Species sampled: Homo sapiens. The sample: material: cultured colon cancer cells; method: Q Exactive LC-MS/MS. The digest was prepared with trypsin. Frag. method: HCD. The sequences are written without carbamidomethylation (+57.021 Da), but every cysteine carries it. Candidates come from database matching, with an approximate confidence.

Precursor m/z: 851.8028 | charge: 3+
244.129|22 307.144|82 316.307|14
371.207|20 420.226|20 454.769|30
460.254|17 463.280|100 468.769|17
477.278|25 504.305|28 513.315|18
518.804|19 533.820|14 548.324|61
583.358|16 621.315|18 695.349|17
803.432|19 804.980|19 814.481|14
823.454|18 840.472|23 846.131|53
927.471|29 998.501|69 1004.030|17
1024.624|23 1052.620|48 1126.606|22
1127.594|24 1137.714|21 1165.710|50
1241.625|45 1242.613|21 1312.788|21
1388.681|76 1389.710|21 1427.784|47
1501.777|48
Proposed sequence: VRDKLNNLVLFDKATYDKLCK
Certainty: near certain
Modifications: only the fixed ones | Chemical formula: C114H189N31O33S | Matched intensity: 72% | Cleavages seen: 12 of 20 | Organism: Homo sapiens | Observed mass: 2552.387 Da | Stretches of unproven order: V1-D3, K4-N7, T15-D17, C20-K21
Fragment ions:
- 307.14: y2
- 420.23: y3
- 548.32: y4
- 927.47: y7
- 998.50: y8
- 1126.61: y9
- 1241.63: y10
- 621.32: y10²⁺
- 1388.68: y11
- 1501.78: y12
- 371.21: b3
- 840.47: b7
- 477.28: b8²⁺
- 1052.62: b9
- 1165.71: b10
- 583.36: b10²⁺
- 1312.79: b11
- 1427.78: b12
- 823.45: b7-NH3
- 468.77: b8-NH3²⁺
- 804.98: b14-H2O²⁺
- 1024.62: a9
- 1137.71: a10
- 846.13: parent-NH3³⁺
- 244.13: internal DK
- 513.32: internal RDKL